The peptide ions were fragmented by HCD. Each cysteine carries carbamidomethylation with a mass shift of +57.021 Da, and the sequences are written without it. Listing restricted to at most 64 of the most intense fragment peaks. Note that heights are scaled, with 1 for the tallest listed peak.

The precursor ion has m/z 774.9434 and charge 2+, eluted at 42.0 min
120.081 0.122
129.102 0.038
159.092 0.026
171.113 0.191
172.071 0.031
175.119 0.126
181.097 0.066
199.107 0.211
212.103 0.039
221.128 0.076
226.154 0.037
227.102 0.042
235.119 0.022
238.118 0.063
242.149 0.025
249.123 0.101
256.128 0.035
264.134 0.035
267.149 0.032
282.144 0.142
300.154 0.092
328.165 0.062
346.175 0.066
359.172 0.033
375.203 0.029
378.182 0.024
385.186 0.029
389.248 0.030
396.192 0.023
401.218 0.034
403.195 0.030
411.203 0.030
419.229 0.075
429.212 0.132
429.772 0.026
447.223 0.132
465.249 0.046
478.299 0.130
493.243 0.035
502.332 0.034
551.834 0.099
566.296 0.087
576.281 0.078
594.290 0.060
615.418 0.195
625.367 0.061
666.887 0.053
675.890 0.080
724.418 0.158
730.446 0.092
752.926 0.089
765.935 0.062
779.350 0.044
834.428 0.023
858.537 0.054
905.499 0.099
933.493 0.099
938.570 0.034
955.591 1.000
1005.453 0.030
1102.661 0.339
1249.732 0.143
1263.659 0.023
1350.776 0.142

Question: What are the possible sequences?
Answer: TPTFFPKDILTLR - 99%

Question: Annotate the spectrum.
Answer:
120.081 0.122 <imm(F)>
129.102 0.038 <?>
159.092 0.026 <?>
171.113 0.191 <a2>
172.071 0.031 <?>
175.119 0.126 <y1>
181.097 0.066 <b2-H2O>
199.107 0.211 <b2>
212.103 0.039 <?>
221.128 0.076 <internal-TF-CO>
226.154 0.037 <internal-PK>
227.102 0.042 <?>
235.119 0.022 <?>
238.118 0.063 <?>
242.149 0.025 <?>
249.123 0.101 <internal-TF>
256.128 0.035 <?>
264.134 0.035 <?>
267.149 0.032 <?>
282.144 0.142 <b3-H2O>
300.154 0.092 <b3>
328.165 0.062 <internal-PTF-H2O>
346.175 0.066 <internal-PTF>
359.172 0.033 <?>
375.203 0.029 <?>
378.182 0.024 <internal-TFF-H2O>
385.186 0.029 <?>
389.248 0.030 <y3>
396.192 0.023 <internal-TFF>
401.218 0.034 <b7-H2O 2+>
403.195 0.030 <?>
411.203 0.030 <?>
419.229 0.075 <a4>
429.212 0.132 <b4-H2O>
429.772 0.026 <y7 2+>
447.223 0.132 <b4>
465.249 0.046 <?>
478.299 0.130 <y8 2+>
493.243 0.035 <internal-PTFF>
502.332 0.034 <y4>
551.834 0.099 <y9 2+>
566.296 0.087 <a5>
576.281 0.078 <b5-H2O>
594.290 0.060 <b5>
615.418 0.195 <y5>
625.367 0.061 <y10 2+>
666.887 0.053 <y11-H2O 2+>
675.890 0.080 <y11 2+>
724.418 0.158 <y12 2+>
730.446 0.092 <y6>
752.926 0.089 <?>
765.935 0.062 <p-H2O 2+>
779.350 0.044 <?>
834.428 0.023 <?>
858.537 0.054 <y7>
905.499 0.099 <?>
933.493 0.099 <?>
938.570 0.034 <y8-NH3>
955.591 1.000 <y8>
1005.453 0.030 <?>
1102.661 0.339 <y9>
1249.732 0.143 <y10>
1263.659 0.023 <?>
1350.776 0.142 <y11>

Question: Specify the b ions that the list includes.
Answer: b2, b3, b4 and b5.

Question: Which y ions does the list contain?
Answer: y1, y3, y4, y5, y6, y7, y8, y9, y10, y11 and y12.

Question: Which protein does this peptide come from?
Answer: Lysosomal alpha-glucosidase (GAA, P10253), residues 156 to 168.

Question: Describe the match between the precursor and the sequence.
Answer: By calculation the m/z is 774.9429, which means an error of +0.7 ppm.